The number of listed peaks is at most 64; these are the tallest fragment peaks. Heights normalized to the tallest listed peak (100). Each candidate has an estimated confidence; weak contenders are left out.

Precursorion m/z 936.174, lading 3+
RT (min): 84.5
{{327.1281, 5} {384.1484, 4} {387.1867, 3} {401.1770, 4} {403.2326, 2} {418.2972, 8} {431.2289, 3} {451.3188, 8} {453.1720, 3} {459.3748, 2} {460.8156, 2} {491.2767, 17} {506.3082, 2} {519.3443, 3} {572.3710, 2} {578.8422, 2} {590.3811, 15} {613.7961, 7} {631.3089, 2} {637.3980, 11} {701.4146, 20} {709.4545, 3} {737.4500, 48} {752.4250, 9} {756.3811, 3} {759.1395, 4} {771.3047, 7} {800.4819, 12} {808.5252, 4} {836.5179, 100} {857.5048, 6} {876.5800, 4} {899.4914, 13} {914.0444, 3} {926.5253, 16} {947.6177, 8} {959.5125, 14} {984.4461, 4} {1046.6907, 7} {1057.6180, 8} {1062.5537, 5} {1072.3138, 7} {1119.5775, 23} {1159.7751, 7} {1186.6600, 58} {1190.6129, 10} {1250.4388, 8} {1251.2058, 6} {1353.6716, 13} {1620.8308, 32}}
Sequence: (+304.21)-ADPIVGSLEPGIYAGYFDWK(+304.21)
Match confidence: secure, 99%
Formula: C121[13C]14H198N24[15N]4O36 | Intensity explained: 47% | Bond coverage: 14 of 19 | Protein's organism: Homo sapiens | Neutral mass: 2805.500 Da | Order taken from the database: A1-D2, P3-I4, S7-L8, P10-I12
Marked peaks: 387.1867 = internal GSLE | 431.2289 = internal PGIY | 451.3188 = y1 | 491.2767 = b2 | 637.3980 = y2 | 701.4146 = b4 | 752.4250 = y3 | 800.4819 = b5 | 857.5048 = b6 | 899.4914 = y4 | 926.5253 = b7-H2O | 1057.6180 = b8 | 1062.5537 = y5 | 1119.5775 = y6 | 1186.6600 = b9 | 1190.6129 = y7 | 1353.6716 = y8 | 1620.8308 = y11

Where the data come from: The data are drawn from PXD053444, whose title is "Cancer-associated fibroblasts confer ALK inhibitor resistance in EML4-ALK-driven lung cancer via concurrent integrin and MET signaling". Derived from Homo sapiens. Experimental condition: run type: fraction series; extract: whole proteome (no phospho-enrichment); tmt channels: vehicle (DMSO) or ALK inhibitor (AL1), monoculture or coculture with fibroblasts, 4 replicates each; fraction: 18. Digestion was done with trypsin. Spectra from Q Exactive.